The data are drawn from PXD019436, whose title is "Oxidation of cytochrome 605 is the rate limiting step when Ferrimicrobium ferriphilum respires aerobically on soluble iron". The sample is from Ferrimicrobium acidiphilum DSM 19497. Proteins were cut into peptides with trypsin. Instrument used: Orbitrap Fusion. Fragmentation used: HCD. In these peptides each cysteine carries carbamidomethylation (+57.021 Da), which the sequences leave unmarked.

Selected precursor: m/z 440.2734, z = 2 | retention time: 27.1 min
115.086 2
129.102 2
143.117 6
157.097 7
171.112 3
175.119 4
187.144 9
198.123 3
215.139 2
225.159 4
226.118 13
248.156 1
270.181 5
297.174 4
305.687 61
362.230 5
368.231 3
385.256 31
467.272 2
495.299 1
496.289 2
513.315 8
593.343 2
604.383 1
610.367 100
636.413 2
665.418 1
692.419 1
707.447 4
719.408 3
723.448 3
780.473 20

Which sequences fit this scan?
VGLPQPLR [very high]

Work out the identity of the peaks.
610.367 [y5] | 305.687 [y5^2+] | 385.256 [y3] | 780.473 [y7] | 226.118 [PQ internal] | 513.315 [y4] | 157.097 [b2] | 143.117 [GL-CO internal] | 362.230 [y6^2+] | 270.181 [b3] | 297.174 [y5-NH3^2+] | 175.119 [y1] | 723.448 [y6] | 368.231 [y3-NH3] | 198.123 [PQ-CO internal] | 171.112 [GL internal] | 496.289 [y4-NH3] | 129.102 [a2] | 593.343 [y5-NH3]

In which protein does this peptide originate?
Transcriptional regulator MraZ (mraZ, A0A0D8FWL5), residues 105 to 112.